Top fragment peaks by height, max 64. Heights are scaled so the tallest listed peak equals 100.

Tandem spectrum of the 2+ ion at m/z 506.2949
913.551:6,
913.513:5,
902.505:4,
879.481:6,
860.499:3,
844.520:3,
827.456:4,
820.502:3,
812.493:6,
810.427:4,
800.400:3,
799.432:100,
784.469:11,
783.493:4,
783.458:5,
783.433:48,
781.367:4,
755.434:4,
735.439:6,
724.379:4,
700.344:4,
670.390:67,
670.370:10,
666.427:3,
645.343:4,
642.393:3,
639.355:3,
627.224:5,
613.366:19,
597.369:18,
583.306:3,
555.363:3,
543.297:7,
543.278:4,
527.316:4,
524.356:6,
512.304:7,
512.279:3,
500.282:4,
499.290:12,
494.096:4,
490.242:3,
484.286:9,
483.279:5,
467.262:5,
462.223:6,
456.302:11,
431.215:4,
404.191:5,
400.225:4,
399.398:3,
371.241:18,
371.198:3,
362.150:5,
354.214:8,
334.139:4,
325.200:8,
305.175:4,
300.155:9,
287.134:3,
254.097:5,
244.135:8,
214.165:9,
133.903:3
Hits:
1. VLEGLEPVR - 99%
PTMs: none | Formula: C45H78N12O14 | Theoretical neutral mass: 1010.5760 Da | Bond coverage: 5 of 8 | From protein: DNA topoisomerase 4 subunit B (parE, Q577Z0) | Position in protein: 67-75 | Measured neutral mass: 1010.575 Da | Order not fixed by the main ion series: V1-L2, P7-R9
Fragment matches:
300.155  int(LEG)
354.214  y3-NH3
371.241  y3
400.225  y7++
500.282  y4
512.304  b5
613.366  y5
670.390  y6
799.432  y7

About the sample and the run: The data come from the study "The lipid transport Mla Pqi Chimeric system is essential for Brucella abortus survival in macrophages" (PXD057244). Sampled organism(s): Brucella abortus. Experimental condition: material: cell lysate; extract: Strep-tag affinity pull-down of MpcA (MagStrep XT beads). Protease used: trypsin. Measured on timsTOF Pro.